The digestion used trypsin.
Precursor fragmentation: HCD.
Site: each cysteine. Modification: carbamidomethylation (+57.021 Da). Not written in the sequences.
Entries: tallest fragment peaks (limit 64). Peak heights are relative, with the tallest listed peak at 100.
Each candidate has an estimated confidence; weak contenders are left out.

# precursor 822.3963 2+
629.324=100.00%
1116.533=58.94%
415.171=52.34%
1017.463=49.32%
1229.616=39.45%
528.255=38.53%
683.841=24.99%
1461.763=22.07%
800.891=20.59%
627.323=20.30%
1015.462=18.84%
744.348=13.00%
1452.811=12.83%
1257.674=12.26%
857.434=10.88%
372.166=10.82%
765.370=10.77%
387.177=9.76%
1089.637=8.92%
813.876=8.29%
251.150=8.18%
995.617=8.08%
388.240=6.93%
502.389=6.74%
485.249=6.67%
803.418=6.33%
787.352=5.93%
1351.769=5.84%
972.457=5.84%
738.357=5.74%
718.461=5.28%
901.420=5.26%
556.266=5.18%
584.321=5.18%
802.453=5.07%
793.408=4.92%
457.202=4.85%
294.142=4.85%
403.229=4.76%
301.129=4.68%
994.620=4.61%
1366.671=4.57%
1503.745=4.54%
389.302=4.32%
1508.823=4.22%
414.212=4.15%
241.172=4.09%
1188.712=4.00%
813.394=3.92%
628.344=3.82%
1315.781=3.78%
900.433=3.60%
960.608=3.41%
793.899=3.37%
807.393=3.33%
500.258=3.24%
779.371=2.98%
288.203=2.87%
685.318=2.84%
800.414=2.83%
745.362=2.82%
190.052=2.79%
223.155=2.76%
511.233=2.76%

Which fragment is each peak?
403.229 y3+
629.324 y5+
744.348 y6+
857.434 y7+
1017.463 y8+
1116.533 y9+
1229.616 y10+
1366.671 y11+
683.841 y11++
765.370 y12++
415.171 b3+
528.255 b4+
627.323 b5+
787.352 b6+
900.433 b7+
1015.462 b8+
387.177 a3+
500.258 a4+
813.394 precursor-H2O++
813.876 precursor-NH3++
223.155 int HL-CO
251.150 int HL
301.129 int YH
414.212 int YHL

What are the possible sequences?
[+43.0058]-AYHLVCLDPELDR (confident, 99%)